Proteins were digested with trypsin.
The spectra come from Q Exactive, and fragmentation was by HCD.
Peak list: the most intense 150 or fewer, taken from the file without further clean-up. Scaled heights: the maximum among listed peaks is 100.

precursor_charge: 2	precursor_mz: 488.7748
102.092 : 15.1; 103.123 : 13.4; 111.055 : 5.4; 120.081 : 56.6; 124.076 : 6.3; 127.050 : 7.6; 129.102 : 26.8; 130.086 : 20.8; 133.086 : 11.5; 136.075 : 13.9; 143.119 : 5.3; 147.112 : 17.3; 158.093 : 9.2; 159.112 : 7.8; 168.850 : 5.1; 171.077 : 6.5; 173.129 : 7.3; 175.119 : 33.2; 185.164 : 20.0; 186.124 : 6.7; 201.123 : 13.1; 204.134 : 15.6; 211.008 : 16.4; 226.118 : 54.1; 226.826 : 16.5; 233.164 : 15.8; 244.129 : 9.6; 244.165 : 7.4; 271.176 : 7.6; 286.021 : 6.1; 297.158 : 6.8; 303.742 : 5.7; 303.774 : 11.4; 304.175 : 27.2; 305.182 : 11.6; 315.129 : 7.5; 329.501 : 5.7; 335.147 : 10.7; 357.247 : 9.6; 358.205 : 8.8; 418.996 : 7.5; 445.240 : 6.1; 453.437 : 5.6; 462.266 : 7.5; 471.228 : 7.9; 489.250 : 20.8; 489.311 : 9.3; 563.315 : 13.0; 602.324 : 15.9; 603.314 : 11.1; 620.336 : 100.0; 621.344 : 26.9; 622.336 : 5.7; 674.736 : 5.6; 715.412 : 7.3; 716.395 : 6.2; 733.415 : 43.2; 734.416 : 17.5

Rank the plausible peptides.
GSVIGTSSLR
Match probability: 99%

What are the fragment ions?
127.050 (b2-H2O) | 158.093 (y1-NH3) | 173.129 (int SL-CO) | 175.119 (y1) | 201.123 (int SL) | 226.118 (b3-H2O) | 244.129 (b3) | 271.176 (y2-NH3) | 358.205 (y3-NH3) | 445.240 (y4-NH3) | 462.266 (y4) | 563.315 (y5) | 603.314 (y6-NH3) | 620.336 (y6) | 621.344 (y6 M+1) | 715.412 (y7-H2O) | 716.395 (y7-NH3) | 733.415 (y7) | 734.416 (y7 M+1)

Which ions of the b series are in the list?
b3.

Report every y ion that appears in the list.
y1, y4, y5, y6 and y7.

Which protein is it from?
hydroxymethylbilane synthase (Hmbs, Q9W0G4), residues 127 to 136.